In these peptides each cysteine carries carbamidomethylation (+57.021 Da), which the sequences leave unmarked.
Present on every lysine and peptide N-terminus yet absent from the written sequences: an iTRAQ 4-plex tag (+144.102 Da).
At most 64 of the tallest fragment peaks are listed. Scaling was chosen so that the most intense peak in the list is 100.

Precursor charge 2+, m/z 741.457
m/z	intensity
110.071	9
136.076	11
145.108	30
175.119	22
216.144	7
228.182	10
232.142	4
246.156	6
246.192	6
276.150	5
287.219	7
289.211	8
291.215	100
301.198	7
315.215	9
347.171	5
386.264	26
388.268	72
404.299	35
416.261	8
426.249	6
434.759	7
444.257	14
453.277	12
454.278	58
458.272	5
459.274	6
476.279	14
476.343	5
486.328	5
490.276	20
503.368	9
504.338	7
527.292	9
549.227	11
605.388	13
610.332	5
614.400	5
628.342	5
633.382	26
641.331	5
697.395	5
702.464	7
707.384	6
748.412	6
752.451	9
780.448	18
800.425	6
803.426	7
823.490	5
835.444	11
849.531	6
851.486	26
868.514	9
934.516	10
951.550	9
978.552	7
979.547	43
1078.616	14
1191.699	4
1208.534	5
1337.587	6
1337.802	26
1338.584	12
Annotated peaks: [(291.215, "y1+ +K"), (404.299, "y2+ +I"), (503.368, "y3+ +V"), (702.464, "y5+ +AQ"), (849.531, "y6+ +F"), (232.142, "b1+ +S"), (504.338, "b2+ +K"), (633.382, "b3+ +E"), (780.448, "b4+ +F"), (851.486, "b5+ +A"), (426.249, "b5++"), (979.547, "b6+ +Q"), (490.276, "b6++"), (1078.616, "b7+ +V"), (1191.699, "b8+ +I"), (614.400, "y4-NH3+"), (486.328, "b2-H2O+"), (476.343, "a2+"), (605.388, "a3+"), (752.451, "a4+"), (823.490, "a5+"), (951.550, "a6+"), (347.171, "int(FAQ)"), (145.108, "whole tag")]
Likeliest peptide: SKEFAQVIK
P(correct): 99%
Also possible: -
Theoretical neutral mass: 1480.8979 Da; Intensity explained: 46%; From protein: Fumarate hydratase, mitochondrial (Fh, P97807); Residues: 219-227; Taxon: Mus musculus; Measured neutral mass: 1480.899 Da; Residues the ladder does not order: none

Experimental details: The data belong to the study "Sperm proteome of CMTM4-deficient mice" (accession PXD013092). Taxonomy: Mus musculus. Recorded for this sample: material: sperm; itraq mix: Cmtm4 knockout and wild type. Proteins were digested with trypsin. Mass spectrometer: Q Exactive.